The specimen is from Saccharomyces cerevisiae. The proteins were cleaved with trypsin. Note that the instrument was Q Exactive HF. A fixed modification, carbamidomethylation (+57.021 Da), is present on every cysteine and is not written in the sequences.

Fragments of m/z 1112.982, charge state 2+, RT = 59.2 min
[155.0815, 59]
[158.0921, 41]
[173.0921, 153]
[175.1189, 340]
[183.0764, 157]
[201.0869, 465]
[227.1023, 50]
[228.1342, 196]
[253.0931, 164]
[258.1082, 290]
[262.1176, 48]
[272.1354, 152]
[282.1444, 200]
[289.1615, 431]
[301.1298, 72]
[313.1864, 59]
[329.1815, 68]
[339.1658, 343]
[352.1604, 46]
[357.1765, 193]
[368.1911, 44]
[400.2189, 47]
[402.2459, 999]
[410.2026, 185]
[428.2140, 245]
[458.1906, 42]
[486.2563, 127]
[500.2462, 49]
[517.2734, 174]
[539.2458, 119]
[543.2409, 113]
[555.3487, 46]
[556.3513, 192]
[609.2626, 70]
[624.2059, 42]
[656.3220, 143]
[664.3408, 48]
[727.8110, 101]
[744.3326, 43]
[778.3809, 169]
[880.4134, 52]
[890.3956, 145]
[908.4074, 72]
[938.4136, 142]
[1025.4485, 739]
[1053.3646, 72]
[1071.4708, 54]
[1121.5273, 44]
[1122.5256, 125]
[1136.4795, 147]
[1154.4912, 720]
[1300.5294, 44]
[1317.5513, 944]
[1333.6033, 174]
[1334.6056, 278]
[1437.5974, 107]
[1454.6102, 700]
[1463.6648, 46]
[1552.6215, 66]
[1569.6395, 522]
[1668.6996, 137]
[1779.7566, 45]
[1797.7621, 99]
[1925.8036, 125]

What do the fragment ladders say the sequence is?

In neutral form, the 2+ precursor at m/z 1112.982 has a mass of 2223.949 Da.

Start at 19.018 (water plus a proton) and follow the y series from the C-terminus:
y1 175.1189: +156.1011 = R
y2 289.1615: +114.0426 = N
y3 402.2459: +113.0844 = L/I
y4 517.2734: +115.0275 = D
y5 664.3408: +147.0674 = F
y6 778.3809: +114.0401 = N
y7 938.4136: +160.0327 = C(+57.02)
y8 1025.4485: +87.0349 = S
y9 1154.4912: +129.0427 = E
y10 1317.5513: +163.0601 = Y
y11 1454.6102: +137.0589 = H
y12 1569.6395: +115.0293 = D
y13 1668.6996: +99.0601 = V
y14 1797.7621: +129.0625 = E
y? 1925.8036: +128.0415 = maybe Q, or A + G; order not shown
Between the last y ion and the whole peptide (MH+): 299.15 = maybe L/I + W; order not shown

With a proton (1.007) as the starting point, the b ladder from the N-terminus reads:
b2 201.0869: +200.0796 = maybe A + E; order not shown
b? 357.1765: +156.0896 = maybe R, or G + V; order not shown
b? 428.2140: +71.0375 = A
b? 656.3220: +228.1080 = maybe D + L/I, or E + V, or M + P; order not shown
b? 908.4074: +252.0854 = maybe D + H; order not shown
b? 1071.4708: +163.0634 = Y

From b 201.0869, y 1925.8036 and the neutral mass: 99.07 = V
From b 357.1765, y 1925.8036 and the neutral mass: 57.02 = G

Putting the steps together: <200.0796>VGAEVDHYESCNFDLNR. This is not a full sequence. Mass does not tell L from I, so L stands for either.

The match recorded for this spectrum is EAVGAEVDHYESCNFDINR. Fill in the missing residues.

EA accounts for the 200.0796 gap (calc. 200.080).
The peptide's calculated mass is 2223.949 Da.

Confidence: 99%
Assigned peaks:
175.1189	y1 +R
289.1615	y2 +N
402.2459	y3 +I
517.2734	y4 +D
664.3408	y5 +F
778.3809	y6 +N
938.4136	y7 +C
1025.4485	y8 +S
1154.4912	y9 +E
1317.5513	y10 +Y
1454.6102	y11 +H
727.8110	y11++
1569.6395	y12 +D
1668.6996	y13 +V
1797.7621	y14 +E
1925.8036	y16 +GA
201.0869	b2 +EA
357.1765	b4 +VG
428.2140	b5 +A
656.3220	b7 +EV
908.4074	b9 +DH
1071.4708	b10 +Y
158.0921	y1-NH3
272.1354	y2-NH3
500.2462	y4-NH3
1136.4795	y9-H2O
1300.5294	y10-NH3
1437.5974	y11-NH3
1552.6215	y12-NH3
183.0764	b2-H2O
282.1444	b3-H2O
339.1658	b4-H2O
410.2026	b5-H2O
539.2458	b6-H2O
890.3956	b9-H2O
173.0921	a2
329.1815	a4
400.2189	a5
880.4134	a9
228.1342	internal IN
253.0931	internal DH
258.1082	internal GAE
262.1176	internal NF
301.1298	internal HY
352.1604	internal VDH